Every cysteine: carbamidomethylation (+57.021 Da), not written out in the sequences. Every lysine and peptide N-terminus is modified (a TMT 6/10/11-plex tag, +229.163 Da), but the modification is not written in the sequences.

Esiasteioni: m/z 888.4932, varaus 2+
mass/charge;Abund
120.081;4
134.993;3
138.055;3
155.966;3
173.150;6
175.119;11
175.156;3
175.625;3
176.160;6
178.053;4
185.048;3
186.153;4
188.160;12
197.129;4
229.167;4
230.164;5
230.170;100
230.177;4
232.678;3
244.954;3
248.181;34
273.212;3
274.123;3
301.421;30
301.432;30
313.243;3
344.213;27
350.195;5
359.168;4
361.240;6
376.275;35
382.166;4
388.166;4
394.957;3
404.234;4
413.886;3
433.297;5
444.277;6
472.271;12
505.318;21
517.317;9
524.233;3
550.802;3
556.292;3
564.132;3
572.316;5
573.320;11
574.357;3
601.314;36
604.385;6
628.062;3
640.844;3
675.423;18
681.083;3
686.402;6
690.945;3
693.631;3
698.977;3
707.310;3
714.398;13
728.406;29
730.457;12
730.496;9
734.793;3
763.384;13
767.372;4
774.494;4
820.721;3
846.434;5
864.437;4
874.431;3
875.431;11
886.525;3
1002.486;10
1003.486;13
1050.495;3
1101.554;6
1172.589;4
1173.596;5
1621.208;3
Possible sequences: {"NQELCQVAVEK": "99%"}
Modified residues: only the fixed ones
Mass error: +3.7 ppm
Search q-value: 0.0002
Neutral mass: 1774.972 Da
Ion assignments:
230.170	cleaved tag
344.213	b1
376.275	y1
388.166	int CQV
444.277	a2
472.271	b2
505.318	y2
573.320	a3
601.314	b3
604.385	y3
675.423	y4
686.402	a4
714.398	b4
774.494	y5
846.434	a5
874.431	b5
1002.486	b6
1101.554	b7
1172.589	b8

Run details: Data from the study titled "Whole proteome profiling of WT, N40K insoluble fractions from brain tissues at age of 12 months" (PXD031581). The sample was taken from Mus musculus. Sample details: run type: fraction series; material: hippocampus; time: 12 months of age; extract: RIPA-insoluble fraction (8 M urea, 2% SDS); tmt mix: wild type and N40K transgenic; fraction: 35. Cleaved with trypsin. MS2 spectra: HCD, acquired on Q Exactive HF.